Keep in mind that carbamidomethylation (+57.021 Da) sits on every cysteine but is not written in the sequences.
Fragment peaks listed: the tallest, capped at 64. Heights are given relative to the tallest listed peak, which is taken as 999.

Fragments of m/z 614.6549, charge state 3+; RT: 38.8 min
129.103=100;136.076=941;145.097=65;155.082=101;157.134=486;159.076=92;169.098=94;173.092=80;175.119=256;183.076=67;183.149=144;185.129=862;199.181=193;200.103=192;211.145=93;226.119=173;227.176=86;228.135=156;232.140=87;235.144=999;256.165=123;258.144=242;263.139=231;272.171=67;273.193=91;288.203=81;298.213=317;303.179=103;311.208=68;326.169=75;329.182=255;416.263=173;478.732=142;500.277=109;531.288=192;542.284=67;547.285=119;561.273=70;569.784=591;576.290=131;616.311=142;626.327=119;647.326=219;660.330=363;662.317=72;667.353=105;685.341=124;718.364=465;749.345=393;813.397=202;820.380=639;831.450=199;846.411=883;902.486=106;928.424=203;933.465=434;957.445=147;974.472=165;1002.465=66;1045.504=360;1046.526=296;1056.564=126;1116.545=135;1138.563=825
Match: YVTGVALPIDQGTHNRT
ID confidence: highly likely
Modifications: none; Elemental formula: C80H128N24O26; Monoisotopic mass: 1840.9432 Da; Matched intensity: 36%; Bonds covered: 6 of 16; Measured neutral mass: 1840.943 Da; Residues the ladder does not order: Y1-V2, T3-A6, P8-I9, G12-T17
Peak labels: immonium Y (136.076), internal GVA (228.135), a2 (235.144), internal VTG (258.144), b2 (263.139), internal PID (326.169), internal TGVA (329.182), y10-NH3^2 (561.273), y10^2 (569.784), y11^2 (626.327), y6 (685.341), b14-NH3^2 (718.364), y7 (813.397), y8 (928.424), y10 (1138.563)
Likely co-fragmented peptide: LAAQWEDIQR (2+), giving y1 (175.119), b2 (185.129), b3 (256.165), y2 (303.179), y3 (416.263), y4 (531.288), y5 (660.330), y6 (846.411), y7 (974.472), y8 (1045.504), y9 (1116.545)

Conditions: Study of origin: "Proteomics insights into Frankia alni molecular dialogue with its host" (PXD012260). The sample under study is from Frankia alni ACN14a. The sample: strain: ACN14a. The peptides result from digestion with trypsin. The spectra were recorded on Q Exactive.